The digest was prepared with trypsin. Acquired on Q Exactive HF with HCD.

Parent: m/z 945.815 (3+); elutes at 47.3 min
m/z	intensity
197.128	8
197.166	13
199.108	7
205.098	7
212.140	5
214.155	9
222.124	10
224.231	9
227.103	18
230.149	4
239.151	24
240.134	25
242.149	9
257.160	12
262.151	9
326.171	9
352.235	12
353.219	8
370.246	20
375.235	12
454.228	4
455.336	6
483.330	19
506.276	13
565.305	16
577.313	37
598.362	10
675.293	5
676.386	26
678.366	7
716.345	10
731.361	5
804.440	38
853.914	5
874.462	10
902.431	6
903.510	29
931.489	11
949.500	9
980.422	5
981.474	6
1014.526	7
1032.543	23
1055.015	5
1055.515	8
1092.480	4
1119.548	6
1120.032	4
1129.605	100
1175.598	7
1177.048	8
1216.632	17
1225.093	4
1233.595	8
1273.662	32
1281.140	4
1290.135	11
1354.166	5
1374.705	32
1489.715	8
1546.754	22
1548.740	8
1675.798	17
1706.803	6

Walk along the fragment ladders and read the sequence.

Precursor m/z = 945.815, charge = 3+, neutral mass = 2834.423 Da.

In the y series, reading runs from the C-terminus and begins at water plus a proton (19.018):
y2 262.151: +243.133 = maybe D + K, or R + S; order not shown
y3 375.235: +113.084 = L/I
y4 506.276: +131.041 = M
y5 577.313: +71.037 = A
y6 676.386: +99.073 = V
y7 804.440: +128.054 = Q
y8 903.510: +99.070 = V
y10 1129.605: +226.095 = maybe E + P; order not shown
y11 1216.632: +87.027 = S
y12 1273.662: +57.030 = G
y13 1374.705: +101.043 = T
y14 1489.715: +115.010 = D
y15 1546.754: +57.039 = G
y16 1675.798: +129.044 = E
From the end of the y ladder to the whole peptide (MH+): 1159.63 = a gap of unknown composition

In the b series, reading runs from the N-terminus and begins at a proton (1.007):
b2 257.160: +256.153 = maybe K + Q; order not shown
b3 370.246: +113.086 = L/I
b4 483.330: +113.084 = L/I
b5 598.362: +115.032 = D
b7 874.462: +276.100 = maybe E + F; order not shown
b8 931.489: +57.027 = G
b9 1032.543: +101.054 = T

Given the precursor mass, the b ion at 1032.543 and the y ion at 1675.798 break bonds that are 128.10 apart: K

What the steps support is <256.153>LLD<276.100>GTKEGDTGS<226.095>VQVAML<243.133>; they leave the rest open. Leu and Ile weigh the same, so both are written L.

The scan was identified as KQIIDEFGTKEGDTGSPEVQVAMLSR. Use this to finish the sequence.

KQ accounts for the 256.153 gap (calc. 256.154).
EF accounts for the 276.100 gap (calc. 276.111).
PE accounts for the 226.095 gap (calc. 226.095).
SR accounts for the 243.133 gap (calc. 243.133).
The peptide's calculated mass is 2834.412 Da.

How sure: secure
Peak assignments: y2 (262.151) | y3 (375.235) | y4 (506.276) | y5 (577.313) | y6 (676.386) | y7 (804.440) | y8 (903.510) | y10 (1129.605) | y10²⁺ (565.305) | y11 (1216.632) | y12 (1273.662) | y13 (1374.705) | y14 (1489.715) | y15 (1546.754) | y16 (1675.798) | y19²⁺ (981.474) | y20²⁺ (1055.015) | y21²⁺ (1119.548) | y22²⁺ (1177.048) | y23²⁺ (1233.595) | y24²⁺ (1290.135) | y25²⁺ (1354.166) | b2 (257.160) | b3 (370.246) | b4 (483.330) | b5 (598.362) | b7 (874.462) | b8 (931.489) | b9 (1032.543) | b13²⁺ (731.361) | b16²⁺ (853.914) | b17²⁺ (902.431) | y23-NH3²⁺ (1225.093) | y24-H2O²⁺ (1281.140) | b2-H2O (239.151) | b2-NH3 (240.134) | b3-H2O (352.235) | b3-NH3 (353.219) | b9-H2O (1014.526) | a4 (455.336) | int. PE-CO (199.108) | int. FG (205.098) | int. TK-H2O (212.140) | int. QI-CO (214.155) | int. PE (227.103) | int. TK (230.149) | int. QI (242.149) | int. PEV (326.171) | int. PEVQ (454.228) | y20²⁺ M+1 (1055.515)